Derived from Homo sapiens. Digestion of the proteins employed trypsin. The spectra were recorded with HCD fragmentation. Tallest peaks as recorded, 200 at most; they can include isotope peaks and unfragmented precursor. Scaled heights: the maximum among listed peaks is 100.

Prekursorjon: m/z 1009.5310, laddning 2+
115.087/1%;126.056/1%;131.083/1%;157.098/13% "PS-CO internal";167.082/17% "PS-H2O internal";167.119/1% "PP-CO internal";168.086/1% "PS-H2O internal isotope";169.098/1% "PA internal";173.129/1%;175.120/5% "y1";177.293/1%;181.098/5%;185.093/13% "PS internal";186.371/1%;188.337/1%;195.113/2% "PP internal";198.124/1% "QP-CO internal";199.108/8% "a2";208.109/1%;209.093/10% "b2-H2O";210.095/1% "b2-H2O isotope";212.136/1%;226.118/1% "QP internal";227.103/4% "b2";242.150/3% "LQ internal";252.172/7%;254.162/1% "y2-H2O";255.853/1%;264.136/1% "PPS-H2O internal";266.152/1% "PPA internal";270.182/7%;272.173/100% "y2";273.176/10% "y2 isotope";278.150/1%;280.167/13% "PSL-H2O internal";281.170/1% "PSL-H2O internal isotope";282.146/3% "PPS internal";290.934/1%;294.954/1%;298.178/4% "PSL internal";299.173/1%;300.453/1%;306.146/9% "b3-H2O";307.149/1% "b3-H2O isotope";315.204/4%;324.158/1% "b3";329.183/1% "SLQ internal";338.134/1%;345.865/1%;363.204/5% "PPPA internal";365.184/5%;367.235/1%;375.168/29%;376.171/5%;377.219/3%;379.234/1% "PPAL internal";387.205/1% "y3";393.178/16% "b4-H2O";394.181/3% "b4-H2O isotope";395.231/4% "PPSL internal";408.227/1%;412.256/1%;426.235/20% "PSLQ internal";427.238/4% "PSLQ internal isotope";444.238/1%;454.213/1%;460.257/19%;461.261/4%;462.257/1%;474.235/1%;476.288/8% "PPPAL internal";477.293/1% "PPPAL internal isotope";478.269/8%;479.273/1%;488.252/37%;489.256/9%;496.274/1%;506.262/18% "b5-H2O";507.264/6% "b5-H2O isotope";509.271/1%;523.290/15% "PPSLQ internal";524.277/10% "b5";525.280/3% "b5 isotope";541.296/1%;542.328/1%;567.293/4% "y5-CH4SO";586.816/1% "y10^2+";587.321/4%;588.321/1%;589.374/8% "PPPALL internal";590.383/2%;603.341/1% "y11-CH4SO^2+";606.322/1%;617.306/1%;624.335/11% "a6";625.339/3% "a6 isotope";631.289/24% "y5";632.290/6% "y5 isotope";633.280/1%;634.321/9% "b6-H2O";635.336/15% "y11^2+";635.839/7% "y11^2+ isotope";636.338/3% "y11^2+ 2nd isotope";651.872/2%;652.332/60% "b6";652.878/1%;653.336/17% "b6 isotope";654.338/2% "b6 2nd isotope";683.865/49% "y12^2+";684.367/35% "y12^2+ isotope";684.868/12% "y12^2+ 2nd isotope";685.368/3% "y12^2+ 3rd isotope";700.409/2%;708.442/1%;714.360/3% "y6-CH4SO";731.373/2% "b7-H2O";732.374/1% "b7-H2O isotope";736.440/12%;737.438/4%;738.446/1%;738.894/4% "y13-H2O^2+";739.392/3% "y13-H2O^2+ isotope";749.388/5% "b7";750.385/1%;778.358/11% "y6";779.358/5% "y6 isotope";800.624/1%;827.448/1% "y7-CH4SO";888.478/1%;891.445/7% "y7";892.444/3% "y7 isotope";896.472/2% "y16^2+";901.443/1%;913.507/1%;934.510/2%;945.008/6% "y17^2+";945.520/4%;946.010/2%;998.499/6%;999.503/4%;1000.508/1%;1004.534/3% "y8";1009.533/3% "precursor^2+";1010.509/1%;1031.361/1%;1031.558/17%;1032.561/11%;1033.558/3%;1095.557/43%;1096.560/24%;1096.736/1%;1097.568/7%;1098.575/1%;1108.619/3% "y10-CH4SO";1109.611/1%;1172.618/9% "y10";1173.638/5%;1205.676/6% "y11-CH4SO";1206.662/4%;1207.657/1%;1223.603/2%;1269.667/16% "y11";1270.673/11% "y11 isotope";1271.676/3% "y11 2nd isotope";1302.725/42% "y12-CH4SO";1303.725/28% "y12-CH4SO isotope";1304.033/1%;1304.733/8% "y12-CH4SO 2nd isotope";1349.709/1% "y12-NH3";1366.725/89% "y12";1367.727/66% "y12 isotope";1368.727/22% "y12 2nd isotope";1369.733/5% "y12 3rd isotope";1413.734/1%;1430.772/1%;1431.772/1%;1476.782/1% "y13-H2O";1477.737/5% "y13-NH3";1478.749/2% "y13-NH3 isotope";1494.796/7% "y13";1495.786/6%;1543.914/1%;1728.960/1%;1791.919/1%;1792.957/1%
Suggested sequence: EPPSLQPPPALLFPM(+15.99)DPR
How sure: firm, 99%
Modifications: oxidation on M15
Molecular formula: C93H144N22O26S
Calculated monoisotopic mass: 2017.0343 Da
Mass error: +6.5 ppm
Protein match: Stabilizer of axonemal microtubules 5 (SAXO5, Q8NA69)
Residues: 55-72
Protein's organism: Homo sapiens
Neutral mass: 2017.047 Da